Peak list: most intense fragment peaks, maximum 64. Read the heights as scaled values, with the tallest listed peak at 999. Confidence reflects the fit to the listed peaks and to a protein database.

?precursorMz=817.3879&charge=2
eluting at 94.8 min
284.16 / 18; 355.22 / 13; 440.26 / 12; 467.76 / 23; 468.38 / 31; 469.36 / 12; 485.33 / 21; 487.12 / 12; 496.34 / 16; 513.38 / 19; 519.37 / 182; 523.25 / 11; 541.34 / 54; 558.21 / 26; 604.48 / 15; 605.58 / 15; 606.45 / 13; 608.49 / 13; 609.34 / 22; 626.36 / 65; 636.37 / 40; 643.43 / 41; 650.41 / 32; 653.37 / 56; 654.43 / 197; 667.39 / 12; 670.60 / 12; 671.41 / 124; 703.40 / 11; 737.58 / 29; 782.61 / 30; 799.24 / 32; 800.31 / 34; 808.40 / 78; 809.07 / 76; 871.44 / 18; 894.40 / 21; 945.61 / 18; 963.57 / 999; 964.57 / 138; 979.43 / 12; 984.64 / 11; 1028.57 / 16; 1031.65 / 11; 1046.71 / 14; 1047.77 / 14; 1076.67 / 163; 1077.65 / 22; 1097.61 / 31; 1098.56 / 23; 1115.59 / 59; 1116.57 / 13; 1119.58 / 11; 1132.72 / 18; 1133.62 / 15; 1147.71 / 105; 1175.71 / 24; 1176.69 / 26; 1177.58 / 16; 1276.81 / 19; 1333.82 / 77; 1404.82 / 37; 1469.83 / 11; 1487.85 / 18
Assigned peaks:
519.37 → y4
541.34 → b5-NH3
558.21 → b5
643.43 → a6
650.41 → y5
653.37 → b6-H2O
654.43 → b6-NH3
671.41 → b6
737.58 → y6
808.40 → p-H2O++
963.57 → y8
964.57 → y8 13C
1076.67 → y9
1077.65 → y9 13C
1097.61 → b10-H2O
1115.59 → b10
1116.57 → b10 13C
1147.71 → y10
1333.82 → y12
Leading candidate: WNGEALPESMPQFK (99%)
Formula: C74H108N18O22S; Theoretical neutral mass: 1632.7606 Da; Precursor mass error: +0.4 ppm; Explained intensity: 72%; Protein match: NADH dehydrogenase-like protein YutJ (yutJ, O32117); Species: Bacillus subtilis; Precursor neutral mass: 1632.761 Da; Order not fixed by the main ion series: W1-N2, G3-E4, P7-E8, P11-K14

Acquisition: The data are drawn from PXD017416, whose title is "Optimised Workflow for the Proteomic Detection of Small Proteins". The material is from Bacillus subtilis subsp. subtilis str. 168. Sample conditions: strain: 168 trp+; material: cells; extract: trypsin digest; method: LTQ Orbitrap Elite, CID. The proteins underwent trypsin digestion. Fragment ions were generated by CID. Expect fragment mass errors of up to 0.5 m/z.